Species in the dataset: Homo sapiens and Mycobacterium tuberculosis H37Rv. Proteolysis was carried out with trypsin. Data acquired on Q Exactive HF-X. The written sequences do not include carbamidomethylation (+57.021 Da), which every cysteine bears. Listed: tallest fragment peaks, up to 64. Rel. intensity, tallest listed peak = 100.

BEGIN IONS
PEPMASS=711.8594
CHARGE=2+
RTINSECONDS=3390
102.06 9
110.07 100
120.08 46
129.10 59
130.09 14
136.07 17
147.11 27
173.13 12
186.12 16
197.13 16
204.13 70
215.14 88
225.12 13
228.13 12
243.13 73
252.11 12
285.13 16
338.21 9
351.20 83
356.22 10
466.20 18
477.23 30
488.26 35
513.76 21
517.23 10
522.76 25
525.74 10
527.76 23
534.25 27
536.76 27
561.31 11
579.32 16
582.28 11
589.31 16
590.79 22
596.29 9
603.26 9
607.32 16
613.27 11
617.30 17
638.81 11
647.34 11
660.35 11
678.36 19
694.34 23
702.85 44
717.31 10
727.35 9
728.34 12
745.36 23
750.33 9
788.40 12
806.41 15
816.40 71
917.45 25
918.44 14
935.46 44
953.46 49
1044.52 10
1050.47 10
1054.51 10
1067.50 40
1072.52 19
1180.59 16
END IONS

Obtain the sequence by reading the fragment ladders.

Converting the precursor at m/z 711.8594 (2+) to neutral mass gives 1421.704 Da.

From the C-terminus, the y series, with water plus one proton (19.018) as its origin:
y1 147.11: +128.09 = K
y2 204.13: +57.02 = G
y3 351.20: +147.07 = F
y4 488.26: +137.06 = H
y5 617.30: +129.04 = E
y6 745.36: +128.06 = Q
y7 816.40: +71.04 = A
y8 953.46: +137.06 = H
y9 1067.50: +114.04 = N
y10 1180.59: +113.09 = L/I
The gap from the last y ion to the whole peptide (MH+) is 242.12, which corresponds to a gap that fits E + L/I, or K + N (order open)

Reading the b ions from the N-terminus, with a proton (1.007) as the start:
b2 243.13: +242.12 = a gap that fits E + L/I, or K + N (order open)
b3 356.22: +113.09 = L/I
b5 607.32: +251.10 = a gap that fits H + N (order open)
b6 678.36: +71.04 = A
b7 806.41: +128.05 = Q
b8 935.46: +129.05 = E
b9 1072.52: +137.06 = H
Mass difference, last b ion to MH+ minus H2O: 332.18 = an unassigned stretch

From these steps alone: [242.12 Da]LNHAQEHFGK. Mass does not tell L from I, so L stands for either.

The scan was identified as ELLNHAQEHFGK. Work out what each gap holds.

Gap 242.12 -> EL (242.127)
Calculated mass 1421.705 Da; observed 1421.704 Da.

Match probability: 99%
Annotated peaks:
102.06,a1
110.07,Imm-H
120.08,Imm-F
129.10,y1-H2O
130.09,y1-NH3
147.11,y1
186.12,y2-H2O
204.13,y2
215.14,a2
225.12,b2-H2O
228.13,int. LN
243.13,b2
252.11,int. NH
285.13,int. HF
338.21,b3-H2O
351.20,y3
356.22,b3
466.20,int. HAQE
477.23,y8^2+
488.26,y4
525.74,y9-NH3^2+
527.76,b9-H2O^2+
534.25,y9^2+
536.76,b9^2+
579.32,a5
582.28,y10-NH3^2+
589.31,b5-H2O
590.79,y10^2+
607.32,b5
617.30,y5
638.81,b11^2+
647.34,y11^2+
660.35,b6-H2O
678.36,b6
702.85,precursor-H2O^2+
727.35,y6-H2O
728.34,y6-NH3
745.36,y6
788.40,b7-H2O
806.41,b7
816.40,y7
917.45,b8-H2O
918.44,b8-NH3
935.46,b8
953.46,y8
1044.52,a9
1050.47,y9-NH3
1054.51,b9-H2O
1067.50,y9
1072.52,b9
1180.59,y10